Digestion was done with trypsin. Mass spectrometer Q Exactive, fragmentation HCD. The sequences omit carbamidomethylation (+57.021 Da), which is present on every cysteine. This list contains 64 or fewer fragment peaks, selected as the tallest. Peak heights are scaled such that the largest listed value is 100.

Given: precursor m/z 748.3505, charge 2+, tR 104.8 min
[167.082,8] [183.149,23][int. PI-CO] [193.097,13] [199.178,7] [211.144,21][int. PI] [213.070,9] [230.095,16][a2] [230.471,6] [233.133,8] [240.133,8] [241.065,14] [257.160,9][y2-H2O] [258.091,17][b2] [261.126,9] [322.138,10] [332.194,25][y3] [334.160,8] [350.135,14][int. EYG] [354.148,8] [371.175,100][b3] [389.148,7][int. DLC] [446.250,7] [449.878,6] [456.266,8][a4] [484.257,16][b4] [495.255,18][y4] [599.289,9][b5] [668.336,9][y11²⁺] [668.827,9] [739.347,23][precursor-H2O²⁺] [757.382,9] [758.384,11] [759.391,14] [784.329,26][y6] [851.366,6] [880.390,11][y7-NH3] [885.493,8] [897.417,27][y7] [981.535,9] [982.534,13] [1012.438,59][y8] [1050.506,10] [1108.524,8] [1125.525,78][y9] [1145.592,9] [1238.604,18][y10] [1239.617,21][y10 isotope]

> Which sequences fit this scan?
CPILDLCEYGQK (99%)

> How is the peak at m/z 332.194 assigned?
m/z 332.194, ion y3, the last 3 residues (GQK), charge 1+.

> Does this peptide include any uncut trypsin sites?
The peptide contains none.

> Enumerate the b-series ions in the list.
b2, b3, b4 and b5.